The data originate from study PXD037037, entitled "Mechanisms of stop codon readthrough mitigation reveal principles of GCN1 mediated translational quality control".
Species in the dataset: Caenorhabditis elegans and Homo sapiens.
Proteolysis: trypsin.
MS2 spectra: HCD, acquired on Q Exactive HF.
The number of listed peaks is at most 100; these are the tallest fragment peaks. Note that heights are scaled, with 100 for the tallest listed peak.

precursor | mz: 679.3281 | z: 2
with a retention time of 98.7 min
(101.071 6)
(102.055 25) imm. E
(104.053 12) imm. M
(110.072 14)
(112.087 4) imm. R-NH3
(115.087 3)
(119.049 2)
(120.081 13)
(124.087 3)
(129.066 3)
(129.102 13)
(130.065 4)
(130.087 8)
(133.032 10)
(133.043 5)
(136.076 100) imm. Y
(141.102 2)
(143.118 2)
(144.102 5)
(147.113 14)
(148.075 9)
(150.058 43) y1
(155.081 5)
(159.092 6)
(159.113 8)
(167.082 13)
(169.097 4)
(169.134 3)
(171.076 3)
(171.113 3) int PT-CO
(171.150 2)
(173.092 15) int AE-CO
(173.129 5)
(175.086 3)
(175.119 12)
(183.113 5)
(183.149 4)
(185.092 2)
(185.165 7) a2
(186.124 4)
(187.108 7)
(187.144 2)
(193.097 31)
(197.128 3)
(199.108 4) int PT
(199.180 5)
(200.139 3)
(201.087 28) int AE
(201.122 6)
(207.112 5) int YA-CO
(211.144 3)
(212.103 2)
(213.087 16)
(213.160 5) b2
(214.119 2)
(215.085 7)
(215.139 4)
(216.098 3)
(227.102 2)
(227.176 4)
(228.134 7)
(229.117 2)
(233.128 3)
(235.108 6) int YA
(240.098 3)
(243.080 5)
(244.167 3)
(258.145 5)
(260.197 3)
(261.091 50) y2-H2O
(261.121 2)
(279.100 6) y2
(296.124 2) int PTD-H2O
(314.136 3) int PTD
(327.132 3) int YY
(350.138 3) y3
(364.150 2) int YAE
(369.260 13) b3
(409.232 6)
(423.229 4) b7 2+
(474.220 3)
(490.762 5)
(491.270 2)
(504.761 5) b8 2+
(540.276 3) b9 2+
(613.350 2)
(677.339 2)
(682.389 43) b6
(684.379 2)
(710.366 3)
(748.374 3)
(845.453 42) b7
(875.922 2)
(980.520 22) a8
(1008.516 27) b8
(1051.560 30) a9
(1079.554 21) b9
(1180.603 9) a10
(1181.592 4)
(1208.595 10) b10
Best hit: VLRPTDYYAEM
Chance of being right: 0.99
Molecular formula: C61H92N14O19S; Error: +2.4 ppm; Bonds covered: 7 of 10; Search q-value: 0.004; Neutral mass: 1356.642 Da